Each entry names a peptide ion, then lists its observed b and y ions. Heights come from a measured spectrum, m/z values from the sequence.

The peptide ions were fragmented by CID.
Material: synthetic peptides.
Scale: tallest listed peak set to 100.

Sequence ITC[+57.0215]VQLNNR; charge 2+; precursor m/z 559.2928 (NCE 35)
175.119[2] = y1
215.139[15] = b2
289.162[12] = y2
375.170[15] = b3
403.205[54] = y3
452.227[98] = y7^2
474.238[28] = b4
502.751[41] = y8^2
516.289[63] = y4
602.297[23] = b5
644.347[100] = y5
715.381[28] = b6
743.416[50] = y6
829.424[8] = b7
903.447[69] = y7
943.467[5] = b8
1004.494[6] = y8

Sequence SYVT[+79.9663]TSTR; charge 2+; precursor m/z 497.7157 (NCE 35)
175.119[10] = y1
251.103[62] = b2
276.167[10] = y2
350.171[22] = b3
363.199[51] = y3
372.668[28] = y6^2
454.200[11] = y7^2
464.246[24] = y4
531.185[2] = b4
632.233[6] = b5
645.260[52] = y5
719.265[3] = b6
744.329[100] = y6
820.312[3] = b7

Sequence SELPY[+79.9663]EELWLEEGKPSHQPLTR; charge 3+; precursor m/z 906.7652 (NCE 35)
468.257[4] = y8^2
560.815[4] = y10^2
625.336[9] = y11^2
689.857[9] = y12^2
746.399[13] = y13^2
839.439[13] = y14^2
935.506[9] = y8
1025.024[4] = y17^2
1146.538[17] = y18^2
1195.065[100] = y19^2
1222.064[4] = b20^2
1251.607[13] = y20^2

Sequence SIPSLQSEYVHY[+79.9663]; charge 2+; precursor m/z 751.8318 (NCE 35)
399.106[1] = y2
498.175[1] = y3
651.774[100] = y10^2
661.238[2] = y4
713.383[1] = b7
877.313[3] = y6
1302.540[4] = y10

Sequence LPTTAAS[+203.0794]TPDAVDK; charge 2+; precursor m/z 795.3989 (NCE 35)
262.140[25] = y2
312.192[12] = b3
361.208[13] = y3
413.239[18] = b4
432.245[52] = y4
484.277[59] = b5
547.272[4] = y5
553.764[5] = y9^2
555.314[67] = b6
589.283[22] = y10^2
639.807[2] = y11^2
644.325[94] = y6
690.330[5] = y12^2
738.857[33] = y13^2
745.373[85] = y7
845.425[8] = b7
946.473[4] = b8
1035.484[89] = y8
1106.521[100] = y9
1158.552[40] = b10
1177.558[62] = y10
1229.590[2] = b11
1278.606[20] = y11
1328.658[2] = b12
1379.654[18] = y12
1443.685[12] = b13